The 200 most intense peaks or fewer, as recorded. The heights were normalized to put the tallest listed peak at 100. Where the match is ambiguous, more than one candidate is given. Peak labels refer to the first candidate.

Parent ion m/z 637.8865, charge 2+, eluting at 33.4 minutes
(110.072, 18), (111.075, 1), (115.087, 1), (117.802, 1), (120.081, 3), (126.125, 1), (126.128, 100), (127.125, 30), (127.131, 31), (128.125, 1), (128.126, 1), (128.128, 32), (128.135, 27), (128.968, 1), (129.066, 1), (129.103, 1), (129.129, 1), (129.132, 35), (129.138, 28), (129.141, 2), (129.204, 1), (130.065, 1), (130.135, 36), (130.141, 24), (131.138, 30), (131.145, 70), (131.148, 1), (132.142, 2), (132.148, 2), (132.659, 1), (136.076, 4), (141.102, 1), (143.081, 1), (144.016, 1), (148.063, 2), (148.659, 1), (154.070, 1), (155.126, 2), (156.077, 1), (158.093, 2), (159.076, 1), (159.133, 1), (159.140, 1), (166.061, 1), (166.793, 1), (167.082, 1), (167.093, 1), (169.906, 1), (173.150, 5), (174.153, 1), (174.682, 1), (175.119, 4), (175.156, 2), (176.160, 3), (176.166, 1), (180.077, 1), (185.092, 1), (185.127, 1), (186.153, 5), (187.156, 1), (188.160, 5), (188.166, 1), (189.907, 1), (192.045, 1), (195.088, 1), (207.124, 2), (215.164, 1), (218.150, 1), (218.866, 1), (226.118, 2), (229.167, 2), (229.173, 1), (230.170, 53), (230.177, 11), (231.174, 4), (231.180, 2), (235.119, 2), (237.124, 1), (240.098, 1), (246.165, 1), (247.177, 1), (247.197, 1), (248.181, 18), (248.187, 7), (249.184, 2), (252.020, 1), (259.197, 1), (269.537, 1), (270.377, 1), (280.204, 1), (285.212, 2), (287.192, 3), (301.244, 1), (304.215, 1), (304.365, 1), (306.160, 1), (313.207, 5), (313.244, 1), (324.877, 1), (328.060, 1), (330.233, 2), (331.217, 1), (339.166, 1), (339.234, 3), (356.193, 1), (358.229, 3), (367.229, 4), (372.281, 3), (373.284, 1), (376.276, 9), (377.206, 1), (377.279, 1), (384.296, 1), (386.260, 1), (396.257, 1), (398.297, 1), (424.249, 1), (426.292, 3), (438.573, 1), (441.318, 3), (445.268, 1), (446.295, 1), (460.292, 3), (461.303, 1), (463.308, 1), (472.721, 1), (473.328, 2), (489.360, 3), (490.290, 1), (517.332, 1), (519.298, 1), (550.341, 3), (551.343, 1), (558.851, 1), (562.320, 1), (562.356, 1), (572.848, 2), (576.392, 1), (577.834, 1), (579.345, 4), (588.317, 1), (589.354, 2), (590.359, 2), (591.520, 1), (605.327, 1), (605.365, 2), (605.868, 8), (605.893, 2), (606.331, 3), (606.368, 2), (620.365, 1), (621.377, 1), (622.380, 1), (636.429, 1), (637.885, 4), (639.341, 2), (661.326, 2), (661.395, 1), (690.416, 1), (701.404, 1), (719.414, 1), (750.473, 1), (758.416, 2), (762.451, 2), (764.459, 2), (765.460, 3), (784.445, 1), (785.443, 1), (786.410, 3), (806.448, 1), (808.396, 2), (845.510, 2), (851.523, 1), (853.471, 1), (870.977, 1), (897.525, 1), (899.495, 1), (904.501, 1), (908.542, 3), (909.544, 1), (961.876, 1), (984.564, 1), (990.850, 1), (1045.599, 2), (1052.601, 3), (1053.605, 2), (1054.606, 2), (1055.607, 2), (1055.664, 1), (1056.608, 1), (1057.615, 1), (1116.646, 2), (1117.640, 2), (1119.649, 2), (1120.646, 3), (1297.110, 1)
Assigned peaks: y1 +K(+229.16) 376.28, y2 +L 489.36, y4 +NF 750.47, y5 +T 851.52, y6 +G 908.54, b1 +(+229.16)-H 367.23, b2 +G 424.25, b5 +TNF 786.41, b6 +L 899.50, a1 339.23, a2 396.26, a5 758.42, precursor 2+ 637.89, immonium H 110.07, immonium F 120.08, tag ion 230.17, tag reporter 126.13, tag reporter 126.13, tag reporter 127.13, tag reporter 127.13, tag reporter 128.13, tag reporter 128.13, tag reporter 128.13, tag reporter 128.14, tag reporter 129.13, tag reporter 129.13, tag reporter 129.14, tag reporter 129.14, tag reporter 130.14, tag reporter 130.14, tag reporter 131.14, tag reporter 131.15, tag reporter 131.15, immonium H isotope 111.08, tag reporter isotope 132.14, tag reporter isotope 132.15, tag ion isotope 231.17, y1 isotope 377.28, y6 isotope 909.54
Putative peptide: (+229.16)-HGTNFLK(+229.16) (0.85)
Mods: a TMT 6/10/11-plex tag on the N-terminus and a TMT 6/10/11-plex tag on K7
Elemental formula: C53[13C]8H97N13[15N]2O14
Calculated mass: 1273.7549 Da
Mass error: +2.8 ppm
Explained intensity: 67%
Cleavages seen: 5 of 6
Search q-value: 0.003
Species: Homo sapiens
Order not fixed by the main ion series: N4-F5

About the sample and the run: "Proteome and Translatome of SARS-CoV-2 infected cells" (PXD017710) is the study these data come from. Source species: Homo sapiens. Conditions of this sample: run type: fraction series; material: cells; fraction: 8. Digested with trypsin. MS2 spectra: HCD, acquired on Q Exactive HF.